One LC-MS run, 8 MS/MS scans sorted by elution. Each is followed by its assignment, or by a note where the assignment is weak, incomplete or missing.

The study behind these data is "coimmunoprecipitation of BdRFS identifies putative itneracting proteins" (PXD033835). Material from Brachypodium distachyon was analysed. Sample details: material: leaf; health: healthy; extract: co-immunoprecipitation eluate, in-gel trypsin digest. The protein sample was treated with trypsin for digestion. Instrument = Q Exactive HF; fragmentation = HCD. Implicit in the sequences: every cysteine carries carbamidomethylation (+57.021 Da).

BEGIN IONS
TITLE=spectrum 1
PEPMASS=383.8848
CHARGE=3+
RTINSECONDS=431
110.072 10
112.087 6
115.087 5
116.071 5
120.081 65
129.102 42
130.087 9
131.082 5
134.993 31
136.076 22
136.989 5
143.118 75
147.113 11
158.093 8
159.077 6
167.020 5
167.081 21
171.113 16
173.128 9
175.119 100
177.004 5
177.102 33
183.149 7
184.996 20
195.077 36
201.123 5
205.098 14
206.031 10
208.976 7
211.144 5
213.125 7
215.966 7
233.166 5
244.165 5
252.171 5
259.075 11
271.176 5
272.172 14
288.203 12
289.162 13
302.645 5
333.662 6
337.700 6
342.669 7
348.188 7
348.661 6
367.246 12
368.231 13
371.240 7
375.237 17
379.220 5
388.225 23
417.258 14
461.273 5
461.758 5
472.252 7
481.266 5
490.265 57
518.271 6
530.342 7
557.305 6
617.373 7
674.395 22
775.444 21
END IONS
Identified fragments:
175.119 y1
337.700 y6²⁺
775.444 y7
388.225 y7²⁺
461.758 y8²⁺
490.265 y9²⁺
171.113 b2
674.395 b7
158.093 y1-NH3
379.220 y7-H2O²⁺
481.266 y9-H2O²⁺
557.305 b6-H2O
143.118 a2
173.128 internal TV-CO
177.102 internal GF-CO
201.123 internal TV
205.098 internal GF
348.188 internal FTV
112.087 immonium R-NH3
120.081 immonium F
Candidates, best first:
1. AVGFTVVPGFR - 0.95

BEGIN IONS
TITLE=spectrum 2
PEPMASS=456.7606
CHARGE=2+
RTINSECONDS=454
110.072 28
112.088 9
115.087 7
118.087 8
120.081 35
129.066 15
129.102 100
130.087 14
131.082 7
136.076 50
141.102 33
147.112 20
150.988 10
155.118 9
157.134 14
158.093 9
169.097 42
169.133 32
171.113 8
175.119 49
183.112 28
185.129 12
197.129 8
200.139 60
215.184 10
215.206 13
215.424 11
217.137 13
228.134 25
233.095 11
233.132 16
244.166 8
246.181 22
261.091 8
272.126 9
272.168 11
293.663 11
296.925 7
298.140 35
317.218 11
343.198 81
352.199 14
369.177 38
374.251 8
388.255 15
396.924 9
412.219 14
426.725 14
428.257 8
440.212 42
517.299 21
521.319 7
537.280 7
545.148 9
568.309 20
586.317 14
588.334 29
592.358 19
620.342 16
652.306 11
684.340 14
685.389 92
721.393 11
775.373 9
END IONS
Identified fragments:
118.087 y1
246.181 y2
317.218 y3
388.255 y4
517.299 y5
588.334 y6
685.389 y7
343.198 y7²⁺
129.066 b2
228.134 b3
200.139 a3
272.126 internal AEA
298.140 internal PAE
369.177 internal PAEA
440.212 internal PAEAA
568.309 internal PAEAAK
Candidates, best first:
1. AGVPAEAAKV - 0.98

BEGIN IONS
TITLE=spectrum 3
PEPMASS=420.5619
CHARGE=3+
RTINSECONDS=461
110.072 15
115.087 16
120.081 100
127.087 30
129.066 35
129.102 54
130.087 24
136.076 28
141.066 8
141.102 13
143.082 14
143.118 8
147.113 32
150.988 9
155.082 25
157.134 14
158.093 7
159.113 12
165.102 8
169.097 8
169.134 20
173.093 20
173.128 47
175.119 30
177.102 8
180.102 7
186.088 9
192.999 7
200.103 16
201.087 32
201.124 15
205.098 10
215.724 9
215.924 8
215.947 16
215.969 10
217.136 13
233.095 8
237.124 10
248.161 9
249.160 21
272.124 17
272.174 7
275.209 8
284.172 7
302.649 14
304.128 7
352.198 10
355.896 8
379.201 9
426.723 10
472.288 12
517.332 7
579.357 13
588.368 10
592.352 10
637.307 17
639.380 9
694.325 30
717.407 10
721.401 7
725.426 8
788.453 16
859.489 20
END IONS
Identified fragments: nothing assigned
Candidates, best first: not identified

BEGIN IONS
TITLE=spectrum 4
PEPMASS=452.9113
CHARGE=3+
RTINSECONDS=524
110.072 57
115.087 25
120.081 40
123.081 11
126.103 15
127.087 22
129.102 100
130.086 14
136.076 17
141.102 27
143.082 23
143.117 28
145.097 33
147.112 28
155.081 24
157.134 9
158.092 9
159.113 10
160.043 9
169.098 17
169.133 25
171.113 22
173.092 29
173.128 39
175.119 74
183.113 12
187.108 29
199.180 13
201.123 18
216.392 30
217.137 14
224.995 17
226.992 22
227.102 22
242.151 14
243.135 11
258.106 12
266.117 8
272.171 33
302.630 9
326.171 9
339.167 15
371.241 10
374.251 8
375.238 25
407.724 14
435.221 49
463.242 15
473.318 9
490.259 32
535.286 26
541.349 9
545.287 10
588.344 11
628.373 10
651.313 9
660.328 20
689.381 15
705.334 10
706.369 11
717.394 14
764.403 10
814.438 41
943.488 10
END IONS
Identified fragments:
175.119 y1
374.251 y3
473.318 y4
588.344 y5
717.394 y6
814.438 y7
407.724 y7²⁺
943.488 y8
173.092 b2
158.092 y1-NH3
463.242 y8-H2O²⁺
155.081 b2-H2O
145.097 a2
242.151 internal AGI
Candidates, best first:
1. ATAGIEPEDVAKR - 0.99

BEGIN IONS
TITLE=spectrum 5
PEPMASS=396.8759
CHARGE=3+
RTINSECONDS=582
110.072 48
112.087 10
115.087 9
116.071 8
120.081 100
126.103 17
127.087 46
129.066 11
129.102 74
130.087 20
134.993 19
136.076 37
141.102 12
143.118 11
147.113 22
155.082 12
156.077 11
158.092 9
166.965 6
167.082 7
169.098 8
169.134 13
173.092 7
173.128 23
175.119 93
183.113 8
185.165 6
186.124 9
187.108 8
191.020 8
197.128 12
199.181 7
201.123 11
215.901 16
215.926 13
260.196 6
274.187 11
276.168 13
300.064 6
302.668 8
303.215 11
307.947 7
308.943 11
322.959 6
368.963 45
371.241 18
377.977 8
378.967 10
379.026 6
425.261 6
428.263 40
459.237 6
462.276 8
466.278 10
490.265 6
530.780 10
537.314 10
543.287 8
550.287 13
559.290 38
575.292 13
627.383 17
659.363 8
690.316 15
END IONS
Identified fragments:
175.119 y1
274.187 y2
371.241 y3
186.124 y3²⁺
428.263 y4
543.287 y5
530.780 y9²⁺
559.290 y10²⁺
129.066 b2
158.092 y1-NH3
550.287 y10-H2O²⁺
112.087 immonium R-NH3
120.081 immonium F
Candidates, best first:
1. AGVRFDDGPVR - 0.99

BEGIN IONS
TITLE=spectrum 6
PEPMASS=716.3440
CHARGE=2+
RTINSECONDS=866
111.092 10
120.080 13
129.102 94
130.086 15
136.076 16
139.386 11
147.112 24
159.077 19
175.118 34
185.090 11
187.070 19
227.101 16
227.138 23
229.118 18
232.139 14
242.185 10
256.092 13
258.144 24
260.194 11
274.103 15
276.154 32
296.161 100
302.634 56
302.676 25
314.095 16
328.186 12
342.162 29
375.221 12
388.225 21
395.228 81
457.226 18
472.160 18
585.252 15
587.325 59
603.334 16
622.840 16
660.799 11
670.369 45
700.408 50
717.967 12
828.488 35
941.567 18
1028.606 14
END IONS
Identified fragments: nothing assigned
Candidates, best first: unassigned

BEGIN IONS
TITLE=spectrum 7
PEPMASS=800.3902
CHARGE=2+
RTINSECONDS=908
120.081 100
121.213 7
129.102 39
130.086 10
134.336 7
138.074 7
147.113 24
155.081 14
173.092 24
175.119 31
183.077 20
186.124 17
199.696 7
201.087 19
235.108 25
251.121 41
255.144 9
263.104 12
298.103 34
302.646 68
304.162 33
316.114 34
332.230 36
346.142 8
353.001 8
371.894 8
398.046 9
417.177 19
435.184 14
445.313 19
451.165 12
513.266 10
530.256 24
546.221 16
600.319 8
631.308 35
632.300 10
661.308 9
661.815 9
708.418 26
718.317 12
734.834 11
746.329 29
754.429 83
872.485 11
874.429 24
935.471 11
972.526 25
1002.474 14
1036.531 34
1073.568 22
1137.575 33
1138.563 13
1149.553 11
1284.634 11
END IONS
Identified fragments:
147.113 y1
332.230 y3
445.313 y4
935.471 y8
1036.531 y9
1137.575 y10
1284.634 y11
201.087 b2
316.114 b3
129.102 y1-H2O
130.086 y1-NH3
183.077 b2-H2O
298.103 b3-H2O
546.221 b5-H2O
718.317 b13-H2O²⁺
173.092 a2
435.184 internal ADFT
120.081 immonium F
Candidates, best first:
1. EADFTTDDM[Oxidation]ILGKK - 0.90

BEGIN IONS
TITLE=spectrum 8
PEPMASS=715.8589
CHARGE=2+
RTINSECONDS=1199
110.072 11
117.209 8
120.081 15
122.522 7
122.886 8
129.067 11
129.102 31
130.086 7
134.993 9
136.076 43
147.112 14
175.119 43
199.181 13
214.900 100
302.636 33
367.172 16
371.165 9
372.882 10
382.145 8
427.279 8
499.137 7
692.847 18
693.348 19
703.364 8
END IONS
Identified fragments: nothing assigned
Candidates, best first: unidentified